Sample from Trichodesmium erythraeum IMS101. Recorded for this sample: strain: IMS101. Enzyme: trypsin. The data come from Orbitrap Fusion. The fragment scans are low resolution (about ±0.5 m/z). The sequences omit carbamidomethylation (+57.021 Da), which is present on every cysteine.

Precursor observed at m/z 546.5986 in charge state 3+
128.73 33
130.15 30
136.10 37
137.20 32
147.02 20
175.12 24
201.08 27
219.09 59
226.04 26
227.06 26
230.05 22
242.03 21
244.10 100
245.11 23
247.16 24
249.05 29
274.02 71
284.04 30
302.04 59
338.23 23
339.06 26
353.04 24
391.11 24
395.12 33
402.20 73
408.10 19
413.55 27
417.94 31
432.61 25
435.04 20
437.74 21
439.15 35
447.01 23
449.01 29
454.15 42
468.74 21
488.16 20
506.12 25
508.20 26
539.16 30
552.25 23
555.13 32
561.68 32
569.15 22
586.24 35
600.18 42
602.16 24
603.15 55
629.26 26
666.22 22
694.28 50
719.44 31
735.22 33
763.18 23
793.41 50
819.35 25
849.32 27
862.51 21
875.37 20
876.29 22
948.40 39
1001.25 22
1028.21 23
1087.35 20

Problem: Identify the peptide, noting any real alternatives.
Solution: AVLEPFEADDGGYVR, probability 99%

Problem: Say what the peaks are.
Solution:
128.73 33 unassigned
130.15 30 unassigned
136.10 37 imm. Y
137.20 32 unassigned
147.02 20 unassigned
175.12 24 y1
201.08 27 unassigned
219.09 59 y3(2+)
226.04 26 unassigned
227.06 26 unassigned
230.05 22 unassigned
242.03 21 unassigned
244.10 100 unassigned
245.11 23 unassigned
247.16 24 unassigned
249.05 29 unassigned
274.02 71 y2
284.04 30 b3
302.04 59 unassigned
338.23 23 unassigned
339.06 26 unassigned
353.04 24 unassigned
391.11 24 y7(2+)
395.12 33 unassigned
402.20 73 unassigned
408.10 19 unassigned
413.55 27 unassigned
417.94 31 unassigned
432.61 25 unassigned
435.04 20 unassigned
437.74 21 unassigned
439.15 35 unassigned
447.01 23 unassigned
449.01 29 unassigned
454.15 42 unassigned
468.74 21 unassigned
488.16 20 unassigned
506.12 25 unassigned
508.20 26 unassigned
539.16 30 unassigned
552.25 23 unassigned
555.13 32 unassigned
561.68 32 unassigned
569.15 22 unassigned
586.24 35 unassigned
600.18 42 unassigned
602.16 24 unassigned
603.15 55 unassigned
629.26 26 unassigned
666.22 22 y6
694.28 50 unassigned
719.44 31 unassigned
735.22 33 unassigned
763.18 23 unassigned
793.41 50 unassigned
819.35 25 unassigned
849.32 27 unassigned
862.51 21 unassigned
875.37 20 unassigned
876.29 22 unassigned
948.40 39 unassigned
1001.25 22 unassigned
1028.21 23 unassigned
1087.35 20 b10

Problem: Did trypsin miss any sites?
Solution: It has none.

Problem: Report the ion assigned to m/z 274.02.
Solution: The ion y2 accounts for m/z 274.02: the last 2 residues (VR), charge 1+.

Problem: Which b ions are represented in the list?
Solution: b3 and b10.